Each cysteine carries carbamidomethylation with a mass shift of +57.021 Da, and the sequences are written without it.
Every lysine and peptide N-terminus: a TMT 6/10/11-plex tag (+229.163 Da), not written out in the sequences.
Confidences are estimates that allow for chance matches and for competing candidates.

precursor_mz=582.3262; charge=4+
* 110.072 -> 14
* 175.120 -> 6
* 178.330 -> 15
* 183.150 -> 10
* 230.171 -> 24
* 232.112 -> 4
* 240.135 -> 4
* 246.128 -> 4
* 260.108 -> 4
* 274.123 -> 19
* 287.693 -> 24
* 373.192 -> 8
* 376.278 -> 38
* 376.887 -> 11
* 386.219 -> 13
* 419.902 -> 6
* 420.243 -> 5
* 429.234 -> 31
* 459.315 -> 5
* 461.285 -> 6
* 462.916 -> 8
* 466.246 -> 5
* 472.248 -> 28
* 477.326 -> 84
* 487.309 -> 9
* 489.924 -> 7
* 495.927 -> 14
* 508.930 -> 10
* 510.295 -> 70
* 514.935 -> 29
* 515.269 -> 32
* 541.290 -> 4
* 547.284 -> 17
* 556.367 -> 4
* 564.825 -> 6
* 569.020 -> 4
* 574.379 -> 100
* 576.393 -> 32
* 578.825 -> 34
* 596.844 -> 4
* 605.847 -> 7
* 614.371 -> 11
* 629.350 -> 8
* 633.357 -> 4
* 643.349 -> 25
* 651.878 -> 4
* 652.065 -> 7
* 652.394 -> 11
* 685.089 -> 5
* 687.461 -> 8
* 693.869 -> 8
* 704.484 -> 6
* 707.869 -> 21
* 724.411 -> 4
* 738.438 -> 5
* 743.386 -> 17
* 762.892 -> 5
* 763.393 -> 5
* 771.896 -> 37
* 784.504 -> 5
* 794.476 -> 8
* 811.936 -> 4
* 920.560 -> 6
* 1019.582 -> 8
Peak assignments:
- 110.07: H immonium
- 230.17: intact tag
- 287.69: y3(2+)
- 376.28: y1
- 386.22: b6(3+)
- 429.23: b7(3+)
- 459.32: y2-H2O
- 472.25: b8(3+)
- 477.33: y2
- 495.93: b9(3+)
- 510.30: b5(2+)
- 514.94: b10(3+)
- 515.27: b10(3+) isotope
- 547.28: b11(3+)
- 556.37: y3-H2O
- 574.38: y3
- 578.83: b6(2+)
- 643.35: b7(2+)
- 687.46: y4
- 707.87: b8(2+)
- 743.39: b9(2+)
- 762.89: b10-H2O(2+)
- 763.39: b10-H2O(2+) isotope
- 771.90: b10(2+)
- 1019.58: b5
Rank 1: SKTEDHEEAGPLPTK (almost certain)
Mods: only the fixed ones
Molecular formula: C93[13C]12H171N22[15N]3O33
Theoretical neutral mass: 2325.2785 Da
Precursor mass error: -1.2 ppm
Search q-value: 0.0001
Protein: Transmembrane protein 59 (TMEM59, Q9BXS4)
Location: 301-315
Order not fixed by the main ion series: S1-D5

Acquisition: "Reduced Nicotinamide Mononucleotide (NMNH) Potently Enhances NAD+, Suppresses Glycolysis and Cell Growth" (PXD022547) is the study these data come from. Taxon: Homo sapiens. Sample conditions: material: cultured cells. The digest was prepared with trypsin. The peptide ions were fragmented by HCD; the mass spectrometer was Orbitrap Fusion Lumos.